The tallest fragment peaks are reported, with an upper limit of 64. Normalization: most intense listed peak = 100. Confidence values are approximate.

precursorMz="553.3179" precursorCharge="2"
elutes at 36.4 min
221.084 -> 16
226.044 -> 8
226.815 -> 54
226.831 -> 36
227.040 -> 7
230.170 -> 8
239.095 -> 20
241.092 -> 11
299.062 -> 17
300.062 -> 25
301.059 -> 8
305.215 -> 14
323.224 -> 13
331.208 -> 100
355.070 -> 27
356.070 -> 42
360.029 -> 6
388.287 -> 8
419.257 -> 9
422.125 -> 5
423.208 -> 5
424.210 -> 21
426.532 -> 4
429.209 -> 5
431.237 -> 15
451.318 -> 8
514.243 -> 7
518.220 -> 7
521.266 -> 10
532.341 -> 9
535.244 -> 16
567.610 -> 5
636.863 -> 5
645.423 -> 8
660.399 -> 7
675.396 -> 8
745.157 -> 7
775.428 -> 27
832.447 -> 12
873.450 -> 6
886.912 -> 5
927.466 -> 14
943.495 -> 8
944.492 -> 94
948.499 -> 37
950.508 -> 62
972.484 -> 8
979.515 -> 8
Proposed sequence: [TMTpro]-NIQDGVR
Certainty: fairly confident
Formula: C40[13C]7H81N13[15N]2O15
Share of listed intensity explained: 21%
Cleavages seen: 5 of 6
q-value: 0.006
Neutral mass: 1104.621 Da
Residues whose order the peaks leave open: V6-R7
Peak labels: 305.215 [cleaved tag], 331.208 [y3], 419.257 [b1], 429.209 [y4-17], 532.341 [b2], 660.399 [b3], 775.428 [b4], 832.447 [b5]

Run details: The digestion used trypsin. Data acquired on Orbitrap Fusion Lumos.